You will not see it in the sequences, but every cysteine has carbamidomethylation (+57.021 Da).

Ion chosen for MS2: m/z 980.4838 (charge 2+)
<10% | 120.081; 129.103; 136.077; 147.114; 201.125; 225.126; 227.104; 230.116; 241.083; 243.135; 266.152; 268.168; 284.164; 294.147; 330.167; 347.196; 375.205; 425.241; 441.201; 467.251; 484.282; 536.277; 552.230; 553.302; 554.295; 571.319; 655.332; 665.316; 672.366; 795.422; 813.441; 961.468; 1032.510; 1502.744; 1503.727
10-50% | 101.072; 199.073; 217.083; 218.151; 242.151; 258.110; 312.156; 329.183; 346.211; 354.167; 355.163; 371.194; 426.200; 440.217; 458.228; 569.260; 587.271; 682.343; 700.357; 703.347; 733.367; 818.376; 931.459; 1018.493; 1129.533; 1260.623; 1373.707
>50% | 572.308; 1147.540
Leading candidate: ESLQELIESLDMPEQAK (very high)
Chemical formula: C83H138N20O32S
Precursor error: +1.2 ppm
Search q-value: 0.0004
Source protein: Adenylosuccinate lyase (AXG93_2752s1670, A0A176VV32)
Neutral mass: 1958.953 Da
Residues the ladder does not order: E1-S2, P13-E14
Explained peaks: Q immonium (101.072), y1-H2O (129.103), y1 (147.114), b2-H2O (199.073), y2-NH3 (201.125), b2 (217.083), y2 (218.151), int EL-H2O (225.126), int PE (227.104), int QE-CO (230.116), int LQ (242.151), int EL (243.135), int QE (258.110), b3-H2O (312.156), y3-NH3 (329.183), b3 (330.167), y3 (346.211), int PEQ (355.163), int LQE (371.194), int PEQA (426.200), b4-H2O (440.217), b4-NH3 (441.201), b4 (458.228), int LQEL (484.282), y5-H2O (554.295), b5-H2O (569.260), y5 (572.308), b5 (587.271), b6-H2O (682.343), b6 (700.357), y6 (703.347), b7 (813.441), y7 (818.376), y8 (931.459), y9 (1018.493), y10-H2O (1129.533), y10 (1147.540), y11 (1260.623), y12 (1373.707), y13 (1502.744)

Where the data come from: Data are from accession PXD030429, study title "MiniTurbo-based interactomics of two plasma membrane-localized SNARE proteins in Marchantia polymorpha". The sample originates from Marchantia polymorpha. Proteolytic enzyme: trypsin. How were the spectra acquired? On Q Exactive, using HCD.